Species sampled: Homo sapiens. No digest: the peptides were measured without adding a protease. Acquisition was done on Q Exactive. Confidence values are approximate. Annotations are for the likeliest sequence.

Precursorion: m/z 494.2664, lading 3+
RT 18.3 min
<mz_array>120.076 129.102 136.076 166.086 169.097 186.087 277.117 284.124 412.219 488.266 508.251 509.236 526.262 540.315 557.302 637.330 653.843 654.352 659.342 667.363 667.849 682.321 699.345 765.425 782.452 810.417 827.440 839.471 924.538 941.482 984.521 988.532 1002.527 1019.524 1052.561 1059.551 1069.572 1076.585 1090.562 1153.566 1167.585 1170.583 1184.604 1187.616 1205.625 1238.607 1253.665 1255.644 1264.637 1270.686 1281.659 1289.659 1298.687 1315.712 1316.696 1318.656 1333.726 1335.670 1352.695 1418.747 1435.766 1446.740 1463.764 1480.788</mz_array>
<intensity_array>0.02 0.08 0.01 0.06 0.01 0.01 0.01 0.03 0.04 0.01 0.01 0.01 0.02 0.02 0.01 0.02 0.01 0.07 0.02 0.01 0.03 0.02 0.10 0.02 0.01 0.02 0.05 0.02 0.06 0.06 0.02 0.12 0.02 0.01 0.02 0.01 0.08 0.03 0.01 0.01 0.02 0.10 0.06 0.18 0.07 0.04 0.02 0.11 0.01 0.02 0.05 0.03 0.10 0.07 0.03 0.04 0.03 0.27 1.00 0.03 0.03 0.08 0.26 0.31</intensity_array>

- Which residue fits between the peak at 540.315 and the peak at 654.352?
  Peak-to-peak difference 114.037; matches asparagine (N), residue mass 114.043.

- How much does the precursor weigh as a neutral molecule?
  By the relation M = (m/z − 1.00728) × 3, M is 1479.777 Da.

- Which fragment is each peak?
  166.086 [y1] | 699.345 [y6] | 827.440 [y7] | 941.482 [y8] | 1069.572 [y9] | 1184.604 [y10] | 1255.644 [y11] | 1352.695 [y12] | 412.219 [b4] | 540.315 [b5] | 654.352 [b6] | 782.452 [b7] | 839.471 [b8] | 1315.712 [b12] | 277.117 [y2-NH3] | 682.321 [y6-NH3] | 810.417 [y7-NH3] | 1052.561 [y9-NH3] | 1167.585 [y10-NH3] | 1238.607 [y11-NH3] | 1335.670 [y12-NH3] | 667.849 [y12-H2O^2] | 637.330 [b6-NH3] | 765.425 [b7-NH3] | 557.302 [b10-NH3^2] | 1298.687 [b12-NH3] | 488.266 [p-H2O^3] | 1480.788 [p] | 169.097 [int. PA] | 186.087 [int. GQ] | 284.124 [int. PAD] | 526.262 [int. PADKN] | 136.076 [imm Y]

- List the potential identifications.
  KPADKNKGKYGQF [high, 99%]

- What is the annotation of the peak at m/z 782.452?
  m/z 782.452 = b7; the first 7 residues (KPADKNK), charge 1+.